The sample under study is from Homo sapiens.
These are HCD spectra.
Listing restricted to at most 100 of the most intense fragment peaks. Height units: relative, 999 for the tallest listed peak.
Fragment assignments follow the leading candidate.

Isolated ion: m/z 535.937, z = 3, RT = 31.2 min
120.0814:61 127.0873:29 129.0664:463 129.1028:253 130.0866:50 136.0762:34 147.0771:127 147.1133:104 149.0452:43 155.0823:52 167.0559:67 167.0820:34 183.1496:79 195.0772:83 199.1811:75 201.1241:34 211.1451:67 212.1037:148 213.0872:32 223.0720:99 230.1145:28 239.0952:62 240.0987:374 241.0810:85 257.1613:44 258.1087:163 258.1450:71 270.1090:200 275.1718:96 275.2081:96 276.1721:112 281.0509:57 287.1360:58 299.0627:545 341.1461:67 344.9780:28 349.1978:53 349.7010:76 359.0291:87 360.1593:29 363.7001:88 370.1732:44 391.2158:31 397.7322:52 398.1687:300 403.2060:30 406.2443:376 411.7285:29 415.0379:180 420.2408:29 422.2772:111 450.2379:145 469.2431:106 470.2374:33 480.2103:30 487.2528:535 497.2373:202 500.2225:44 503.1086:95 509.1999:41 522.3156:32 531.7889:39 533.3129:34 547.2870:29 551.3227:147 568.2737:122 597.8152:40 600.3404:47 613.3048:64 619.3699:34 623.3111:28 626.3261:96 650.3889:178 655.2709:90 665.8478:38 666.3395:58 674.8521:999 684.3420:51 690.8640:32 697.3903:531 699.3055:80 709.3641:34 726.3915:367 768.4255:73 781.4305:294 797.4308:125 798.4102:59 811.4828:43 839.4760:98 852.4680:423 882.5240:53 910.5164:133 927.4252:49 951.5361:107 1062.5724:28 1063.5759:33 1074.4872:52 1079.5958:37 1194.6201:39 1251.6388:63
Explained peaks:
m/z 147.1133: y1+ +K
m/z 275.2081: y2+ +K
m/z 422.2772: y3+ +F
m/z 551.3227: y4+ +E
m/z 650.3889: y5+ +V
m/z 781.4305: y6+ +M
m/z 391.2158: y6++
m/z 852.4680: y7+ +A
m/z 951.5361: y8+ +V
m/z 1079.5958: y9+ +Q
m/z 1194.6201: y10+ +D
m/z 597.8152: y10++
m/z 1251.6388: y11+ +G
m/z 626.3261: y11++
m/z 674.8521: y12++ +P
m/z 450.2379: y12+++
m/z 258.1087: b2+ +EQ
m/z 655.2709: b6+
m/z 129.1028: y1-H2O+
m/z 130.0866: y1-NH3+
m/z 533.3129: y4-H2O+
m/z 1062.5724: y9-NH3+
m/z 531.7889: y9-NH3++
m/z 665.8478: y12-H2O++
m/z 666.3395: y12-NH3++
m/z 240.0987: b2-H2O+
m/z 241.0810: b2-NH3+
m/z 509.1999: b5-H2O+
m/z 230.1145: a2+
m/z 270.1090: PGD internal
m/z 360.1593: MVE internal
m/z 398.1687: QPGD internal
m/z 497.2373: PGDQV internal
m/z 568.2737: PGDQVA internal
m/z 120.0814: F immonium
m/z 1063.5759: y9-NH3+ 13C
Sequences that fit:
#1 EQPGDQVAMVEFKK, probability 99%
Elemental formula: C70H112N18O23S | Calculated monoisotopic mass: 1604.7868 Da | Intensity explained: 44% | Cleavages seen: 12 of 13 | Taxon: Homo sapiens | Precursor neutral mass: 1604.789 Da